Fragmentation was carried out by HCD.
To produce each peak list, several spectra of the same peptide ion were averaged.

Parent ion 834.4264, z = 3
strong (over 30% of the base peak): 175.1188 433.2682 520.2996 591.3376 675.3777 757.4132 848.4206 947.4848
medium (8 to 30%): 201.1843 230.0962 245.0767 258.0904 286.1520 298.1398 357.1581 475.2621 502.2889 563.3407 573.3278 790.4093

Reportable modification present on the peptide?
Yes, it carries an iTRAQ 8-plex tag on the N-terminus and carbamidomethylation on C5.

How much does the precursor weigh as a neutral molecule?
2500.257 Da [(m/z − 1.00728) × 3].

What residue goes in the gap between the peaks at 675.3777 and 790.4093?
The residue matching the gap of 115.0316 is aspartate (D), residue mass 115.0269.

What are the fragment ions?
175.12 y1; 475.26 y4; 675.38 y6; 790.41 y7; 433.27 b1; 520.30 b2; 591.34 b3; 848.42 b5; 947.48 b6; 286.15 y2-NH3; 502.29 b2-H2O; 573.33 b3-H2O; 563.34 a3; 230.10 internal-PC[Carbamidomethyl]-CO; 245.08 internal-DE; 258.09 internal-PC[Carbamidomethyl]; 357.16 internal-PC[Carbamidomethyl]V

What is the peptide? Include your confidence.
* [iTRAQ8plex]-QSAPC[Carbamidomethyl]VLFFDELDSIATQR, near certain

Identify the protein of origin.
Cell division control protein 48 homolog A (CDC48A, P54609), residues 571 to 589 (other genes whose proteins hold it: 2).

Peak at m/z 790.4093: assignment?
m/z 790.4093 represents y7, namely the last 7 residues (DSIATQR), charge 1+.

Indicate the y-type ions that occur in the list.
y1, y4, y6 and y7.